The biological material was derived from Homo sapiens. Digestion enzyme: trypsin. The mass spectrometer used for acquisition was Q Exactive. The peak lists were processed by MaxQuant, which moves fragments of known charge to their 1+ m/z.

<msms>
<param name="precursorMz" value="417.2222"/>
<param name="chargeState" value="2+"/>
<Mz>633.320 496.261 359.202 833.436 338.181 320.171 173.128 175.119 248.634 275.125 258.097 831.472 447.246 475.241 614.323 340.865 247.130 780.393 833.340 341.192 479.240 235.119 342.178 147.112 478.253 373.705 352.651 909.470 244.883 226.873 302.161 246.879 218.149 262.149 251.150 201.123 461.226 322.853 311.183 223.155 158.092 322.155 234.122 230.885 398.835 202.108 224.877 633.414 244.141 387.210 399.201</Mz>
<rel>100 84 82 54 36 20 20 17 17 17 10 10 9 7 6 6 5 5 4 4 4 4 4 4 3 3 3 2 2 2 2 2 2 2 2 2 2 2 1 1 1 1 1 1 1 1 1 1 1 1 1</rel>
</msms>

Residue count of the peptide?
The peptide has 7 residues.

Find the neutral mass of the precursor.
Take the m/z, subtract 1.00728, multiply what remains by 2, and you get 832.430 Da.

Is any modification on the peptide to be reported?
No.

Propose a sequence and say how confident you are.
{"SLHHPSR": 0.99}

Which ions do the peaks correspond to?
{"y5": 633.320, "y4": 496.261, "y3": 359.202, "precursor": 833.436, "b3": 338.181, "b3-H2O": 320.171, "a2": 173.128, "y1": 175.119, "y4 2+": 248.634, "internal HH": 275.125, "a4": 447.246, "b4": 475.241, "internal HH-CO": 247.130, "y3-H2O": 341.192, "internal HP": 235.119, "y3-NH3": 342.178, "y4-H2O": 478.253, "y6 2+": 373.705, "y2": 262.149, "internal LH": 251.150, "b2": 201.123, "internal LH-CO": 223.155, "y1-NH3": 158.092, "y2-H2O": 244.141}

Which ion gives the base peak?
It is y5 at m/z 633.320: the last 5 residues (HHPSR), charge 1+.

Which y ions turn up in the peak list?
y1, y2, y3, y4, y5 and y6.